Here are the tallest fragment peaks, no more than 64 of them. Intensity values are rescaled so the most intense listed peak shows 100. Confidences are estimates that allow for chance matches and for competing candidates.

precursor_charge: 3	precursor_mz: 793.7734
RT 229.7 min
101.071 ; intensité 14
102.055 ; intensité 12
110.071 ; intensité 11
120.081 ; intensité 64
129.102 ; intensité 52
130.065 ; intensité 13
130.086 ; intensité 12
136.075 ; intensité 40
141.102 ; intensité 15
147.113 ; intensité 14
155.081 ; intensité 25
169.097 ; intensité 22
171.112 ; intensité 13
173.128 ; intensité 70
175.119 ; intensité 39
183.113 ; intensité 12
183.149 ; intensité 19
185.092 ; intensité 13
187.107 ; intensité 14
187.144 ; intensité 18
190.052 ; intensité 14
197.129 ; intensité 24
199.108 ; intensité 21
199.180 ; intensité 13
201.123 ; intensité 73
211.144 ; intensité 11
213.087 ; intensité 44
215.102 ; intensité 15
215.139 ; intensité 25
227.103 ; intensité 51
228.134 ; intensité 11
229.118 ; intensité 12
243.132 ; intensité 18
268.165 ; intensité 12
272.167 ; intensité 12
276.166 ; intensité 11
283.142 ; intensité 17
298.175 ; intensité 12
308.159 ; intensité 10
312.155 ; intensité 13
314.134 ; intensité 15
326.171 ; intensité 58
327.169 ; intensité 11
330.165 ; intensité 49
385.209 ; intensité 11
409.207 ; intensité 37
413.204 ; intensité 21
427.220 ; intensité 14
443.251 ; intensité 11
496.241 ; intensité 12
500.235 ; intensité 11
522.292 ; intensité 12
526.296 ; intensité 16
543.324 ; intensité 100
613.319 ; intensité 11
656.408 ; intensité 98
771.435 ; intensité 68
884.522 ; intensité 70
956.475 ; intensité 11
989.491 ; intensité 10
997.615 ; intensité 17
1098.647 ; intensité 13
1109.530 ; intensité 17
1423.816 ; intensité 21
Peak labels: {"y1": 175.119, "y2": 276.166, "y5": 543.324, "y5++": 272.167, "y6": 656.408, "y7": 771.435, "y8": 884.522, "y9": 997.615, "y10": 1098.647, "y13": 1423.816, "b2": 201.123, "b3": 330.165, "b4": 443.251, "b2-H2O": 183.113, "b3-H2O": 312.155, "b6-H2O": 613.319, "a2": 173.128, "PG internal": 155.081, "GI internal": 171.112, "LP-CO internal": 183.149, "SP internal": 185.092, "IT-CO internal": 187.144, "VP internal": 197.129, "PE-CO internal": 199.108, "LP internal": 211.144, "PD internal": 213.087, "IT internal": 215.139, "PE internal": 227.103, "EV internal": 229.118, "LE internal": 243.132, "LPG internal": 268.165, "PEV-H2O internal": 308.159, "SPE internal": 314.134, "PEV internal": 326.171, "SPEV internal": 413.204, "PDLT internal": 427.220, "Imm-E": 102.055}
Peptide: SLEITSPEVPDLTIIDLPGITR
Conf.: very strong
Share of listed intensity explained: 69%; Bonds covered: 12 of 21; Protein match: Interferon-induced GTP-binding protein Mx2 (MX2, P20592); Order taken from the database: S1-L2, T5-V9, P10-L12, P18-I20

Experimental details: The sample material stems from Homo sapiens. Sample conditions: material: peripheral blood mononuclear cells; treatment: inflammatory stimulation; extract: nuclear proteins; method: Q Exactive LC-MS/MS. Ion dissociation was performed by HCD.